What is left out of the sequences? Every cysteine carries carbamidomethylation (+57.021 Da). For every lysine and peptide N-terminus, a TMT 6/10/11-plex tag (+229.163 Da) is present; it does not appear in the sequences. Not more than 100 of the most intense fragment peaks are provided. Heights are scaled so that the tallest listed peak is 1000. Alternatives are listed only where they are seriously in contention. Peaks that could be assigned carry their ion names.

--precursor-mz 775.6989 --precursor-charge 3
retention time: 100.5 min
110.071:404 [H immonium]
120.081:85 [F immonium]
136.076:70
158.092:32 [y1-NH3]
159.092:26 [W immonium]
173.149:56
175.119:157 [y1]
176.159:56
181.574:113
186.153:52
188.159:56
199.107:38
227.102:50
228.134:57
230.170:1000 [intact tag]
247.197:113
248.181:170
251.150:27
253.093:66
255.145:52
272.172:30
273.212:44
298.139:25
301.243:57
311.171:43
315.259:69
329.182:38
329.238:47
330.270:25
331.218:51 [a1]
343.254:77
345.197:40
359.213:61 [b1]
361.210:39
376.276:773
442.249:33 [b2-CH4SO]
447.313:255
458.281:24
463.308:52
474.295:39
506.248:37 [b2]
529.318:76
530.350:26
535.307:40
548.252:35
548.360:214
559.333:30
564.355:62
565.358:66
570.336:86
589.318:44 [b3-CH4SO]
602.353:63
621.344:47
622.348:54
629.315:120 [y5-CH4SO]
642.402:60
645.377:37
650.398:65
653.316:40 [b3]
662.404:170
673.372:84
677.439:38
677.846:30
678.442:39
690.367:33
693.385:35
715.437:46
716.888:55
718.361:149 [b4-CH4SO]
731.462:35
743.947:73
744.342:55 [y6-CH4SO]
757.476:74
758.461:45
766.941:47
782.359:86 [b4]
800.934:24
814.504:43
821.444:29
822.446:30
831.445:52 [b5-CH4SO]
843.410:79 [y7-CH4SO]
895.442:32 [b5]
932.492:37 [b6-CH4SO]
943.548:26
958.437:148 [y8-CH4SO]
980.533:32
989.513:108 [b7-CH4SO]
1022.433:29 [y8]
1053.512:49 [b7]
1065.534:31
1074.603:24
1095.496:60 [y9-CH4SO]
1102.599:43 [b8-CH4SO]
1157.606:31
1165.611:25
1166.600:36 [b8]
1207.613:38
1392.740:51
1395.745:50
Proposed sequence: EM[+15.9949]FEITGLHDVDQGWM[+15.9949]R, probability 90%
Elemental formula: C98[13C]4H154N25[15N]O32S2
Theoretical neutral mass: 2324.0768 Da
Source protein: Chitinase domain-containing protein 1 (Chid1, Q922Q9)
Residues: 119-135
Observed mass: 2324.075 Da

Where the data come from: The sample under study is from Mus musculus. Sample conditions: strain: C57BL/6J background; material: hippocampus; time: postnatal day 20; extract: total proteome (phospho-enrichment flow-through), high-pH reversed-phase fraction; tmt mix: 5 control and 5 Ndr1/2 double knockout hippocampi; fraction: high-pH fraction 4. The digesting enzyme was trypsin. Acquired on Orbitrap Eclipse with HCD.